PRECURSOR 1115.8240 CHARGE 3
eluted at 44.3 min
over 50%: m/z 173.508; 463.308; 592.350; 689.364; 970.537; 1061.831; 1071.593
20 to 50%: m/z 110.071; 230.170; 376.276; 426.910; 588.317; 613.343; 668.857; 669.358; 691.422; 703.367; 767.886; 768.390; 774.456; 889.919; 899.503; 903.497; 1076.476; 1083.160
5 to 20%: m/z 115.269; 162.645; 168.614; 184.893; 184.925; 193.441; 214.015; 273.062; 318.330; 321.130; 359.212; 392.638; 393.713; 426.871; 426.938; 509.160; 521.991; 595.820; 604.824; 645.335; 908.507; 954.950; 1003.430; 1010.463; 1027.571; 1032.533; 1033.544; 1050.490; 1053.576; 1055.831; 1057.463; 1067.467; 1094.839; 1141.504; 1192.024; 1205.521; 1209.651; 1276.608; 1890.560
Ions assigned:
- y1+, 376.276
- y2+, 463.308
- y3+, 592.350
- y4+, 691.422
- b1+, 359.212
- b3+, 588.317
- b4+, 689.364
- b6+, 899.503
- b7+, 970.537
- b8+, 1071.593
- b9++, 604.824
- b10++, 668.857
- b15++, 1003.430
- y5-CH4SO+, 774.456
- y6-CH4SO+, 903.497
- y7-CH4SO+, 1032.533
- y9-CH4SO+, 1276.608
- b8-H2O+, 1053.576
- b9-H2O++, 595.820
- b11-H3PO4++, 703.367
- b12-H3PO4++, 767.886
- b14-H3PO4++, 889.919
- b17-H3PO4++, 1076.476
- b19-H3PO4++, 1205.521
- parent-H3PO4+++, 1083.160
- imm H, 110.071
- tag ion, 230.170
- b10++ iso1, 669.358
- b12-H3PO4++ iso1, 768.390
- y7-CH4SO+ iso1, 1033.544
Ranking:
  [+229.1629]-ETQTPLATHQS[+79.9663]EEDEEDEEM[+15.9949]VESK[+229.1629]	99%
Molecular formula: C128[13C]8H216N31[15N]2O60PS; Calculated monoisotopic mass: 3344.4533 Da; Precursor mass error: -0.9 ppm; Bonds covered: 13 of 23; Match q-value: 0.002; Organism: Homo sapiens; Observed mass: 3344.450 Da; Stretches of unproven order: T2-Q3, P5-L6, S11-E15, E16-M20

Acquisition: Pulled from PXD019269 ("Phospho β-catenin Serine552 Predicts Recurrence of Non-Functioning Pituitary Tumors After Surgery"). Sample: Homo sapiens. Protease used: trypsin. How were the spectra acquired? On LTQ Orbitrap, using HCD.